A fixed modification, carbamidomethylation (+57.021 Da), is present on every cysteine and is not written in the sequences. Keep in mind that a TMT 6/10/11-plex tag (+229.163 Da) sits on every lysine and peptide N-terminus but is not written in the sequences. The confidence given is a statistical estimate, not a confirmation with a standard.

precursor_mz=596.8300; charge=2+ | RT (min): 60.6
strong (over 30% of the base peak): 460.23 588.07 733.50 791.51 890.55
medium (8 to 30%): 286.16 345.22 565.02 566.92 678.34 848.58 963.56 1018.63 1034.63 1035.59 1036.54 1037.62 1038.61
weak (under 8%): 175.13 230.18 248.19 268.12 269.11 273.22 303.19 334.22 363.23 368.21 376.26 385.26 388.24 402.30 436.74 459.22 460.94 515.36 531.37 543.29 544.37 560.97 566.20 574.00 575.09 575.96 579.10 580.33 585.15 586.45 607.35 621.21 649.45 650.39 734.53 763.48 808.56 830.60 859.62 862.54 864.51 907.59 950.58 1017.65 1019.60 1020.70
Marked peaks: y1 +R (175.13), y2 +Q (303.19), y3 +V (402.30), y4 +L (515.36), y5 +A (586.45), y6 +F (733.50), y7 +D (848.58), b1 +D (345.22), b2 +D (460.23), b3 +F (607.35), b4 +A (678.34), b5 +L (791.51), b6 +V (890.55), b7 +Q (1018.63), y2-NH3 (286.16), y3-NH3 (385.26), y7-H2O (830.60), a4 (650.39), a5 (763.48), a6 (862.54), precursor-H2O^2 (588.07), y6 isotope (734.53), b7 isotope (1019.60)
Match: DDFALVQR, 0.99
Modifications: only the fixed ones; Molecular formula: C50[13C]4H86N13[15N]O16; Calculated mass: 1191.6451 Da; Mass error: +0.3 ppm; Explained intensity: 68%; Bond coverage: 7 of 7; From protein: Coiled-coil and C2 domain-containing protein 1A (CC2D1A, Q6P1N0); Location: 556-563; Precursor neutral mass: 1191.645 Da

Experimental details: In terms of species, the sample is from Homo sapiens. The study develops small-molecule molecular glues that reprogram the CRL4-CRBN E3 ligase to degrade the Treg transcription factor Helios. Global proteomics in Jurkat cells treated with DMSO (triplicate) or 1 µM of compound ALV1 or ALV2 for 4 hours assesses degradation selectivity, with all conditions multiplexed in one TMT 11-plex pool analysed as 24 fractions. The sample: run type: fraction series; strain: Jurkat; material: cells; health: T-cell acute lymphoblastic leukemia cell line; time: 4 hours; tmt channels: vehicle (DMSO) x3, ALV1 1 µM, ALV2 1 µM; fraction: 15. Protein digestion was performed with trypsin. The fragmentation method was CID, and the measurements were made on Orbitrap Fusion Lumos. Fragments were measured at unit resolution, so match them within 0.5 m/z.